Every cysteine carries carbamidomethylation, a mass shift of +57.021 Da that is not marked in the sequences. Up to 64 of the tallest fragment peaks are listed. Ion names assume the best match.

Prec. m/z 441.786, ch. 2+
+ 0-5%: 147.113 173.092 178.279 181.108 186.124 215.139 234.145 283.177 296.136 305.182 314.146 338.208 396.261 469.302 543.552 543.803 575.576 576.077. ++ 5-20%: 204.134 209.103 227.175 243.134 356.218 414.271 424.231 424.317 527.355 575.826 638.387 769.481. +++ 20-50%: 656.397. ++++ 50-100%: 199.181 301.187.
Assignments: {"301.19": "y3", "199.18": "a2", "656.40": "y6", "227.18": "b2", "769.48": "y7", "414.27": "y4", "356.22": "b3", "243.13": "internal LE", "527.36": "y5", "638.39": "y6-H2O", "204.13": "y2", "283.18": "y3-H2O", "215.14": "internal LE-CO", "147.11": "y1", "469.30": "b4", "186.12": "y2-H2O", "338.21": "b3-H2O", "396.26": "y4-H2O"}
Candidates:
* LLELLPGK, probability 99%
Chemical formula: C42H75N9O11
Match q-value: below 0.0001
Precursor neutral mass: 881.557 Da
Order taken from the database: none

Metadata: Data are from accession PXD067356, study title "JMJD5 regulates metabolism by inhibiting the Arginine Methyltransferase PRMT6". Organisms in this study: Homo sapiens and Mus musculus. The sample: genotype: JMJD5 catalytically dead mutant. The digest was prepared with trypsin. Acquired on Orbitrap Fusion Lumos with HCD.